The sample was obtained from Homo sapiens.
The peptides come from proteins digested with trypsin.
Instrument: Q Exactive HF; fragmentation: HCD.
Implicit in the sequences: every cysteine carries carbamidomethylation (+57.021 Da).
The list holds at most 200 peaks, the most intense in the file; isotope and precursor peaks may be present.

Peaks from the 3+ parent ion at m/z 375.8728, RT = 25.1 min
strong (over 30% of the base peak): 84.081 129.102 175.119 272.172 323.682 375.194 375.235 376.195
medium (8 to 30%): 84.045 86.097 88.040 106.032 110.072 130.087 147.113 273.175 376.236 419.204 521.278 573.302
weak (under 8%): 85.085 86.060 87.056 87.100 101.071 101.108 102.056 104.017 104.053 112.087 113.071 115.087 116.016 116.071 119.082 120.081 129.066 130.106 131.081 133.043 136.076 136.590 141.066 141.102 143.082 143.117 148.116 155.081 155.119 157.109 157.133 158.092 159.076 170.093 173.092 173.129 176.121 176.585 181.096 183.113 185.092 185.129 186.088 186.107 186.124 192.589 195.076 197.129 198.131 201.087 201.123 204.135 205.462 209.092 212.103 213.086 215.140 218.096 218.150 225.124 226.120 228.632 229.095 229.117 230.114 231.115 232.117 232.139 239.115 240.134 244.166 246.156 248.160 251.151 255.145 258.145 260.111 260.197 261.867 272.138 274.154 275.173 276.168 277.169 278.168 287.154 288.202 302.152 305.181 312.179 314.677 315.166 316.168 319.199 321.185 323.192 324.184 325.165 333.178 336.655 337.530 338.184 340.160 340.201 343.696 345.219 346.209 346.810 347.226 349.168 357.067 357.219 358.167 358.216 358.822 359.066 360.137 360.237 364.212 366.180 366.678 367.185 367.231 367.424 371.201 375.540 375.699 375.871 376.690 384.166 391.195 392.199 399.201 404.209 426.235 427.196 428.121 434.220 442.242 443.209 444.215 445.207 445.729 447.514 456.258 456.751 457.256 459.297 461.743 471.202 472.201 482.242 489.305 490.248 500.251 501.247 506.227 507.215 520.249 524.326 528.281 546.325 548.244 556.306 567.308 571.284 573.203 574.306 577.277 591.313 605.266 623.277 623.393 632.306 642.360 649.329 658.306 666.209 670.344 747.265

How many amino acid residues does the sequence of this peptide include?
Peptide length = 10 residues.

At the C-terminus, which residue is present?
Lysine (K).

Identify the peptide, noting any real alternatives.
DRVAEVHTAK 99%

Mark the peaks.
- imm. E-H2O, 84.045
- imm. K-NH3, 84.081
- imm. K-NH3 13C, 85.085
- a1, 88.040
- imm. K, 101.108
- imm. E, 102.056
- imm. H, 110.072
- imm. R-NH3, 112.087
- y1-H2O, 129.102
- y1-NH3, 130.087
- y1-H2O 13C, 130.106
- y1, 147.113
- y1 13C, 148.116
- b3 2+, 186.107
- y2-NH3, 201.123
- y2, 218.150
- y4 2+, 228.632
- b2, 272.138
- y5 2+, 278.168
- y3, 319.199
- y9 3+, 337.530
- b3, 371.201
- precursor 3+, 375.871
- b7 2+, 404.209
- b4, 442.242
- b8-H2O 2+, 445.729
- y4, 456.258
- b9 2+, 490.248
- b5, 571.284
- a6, 642.360
- b6, 670.344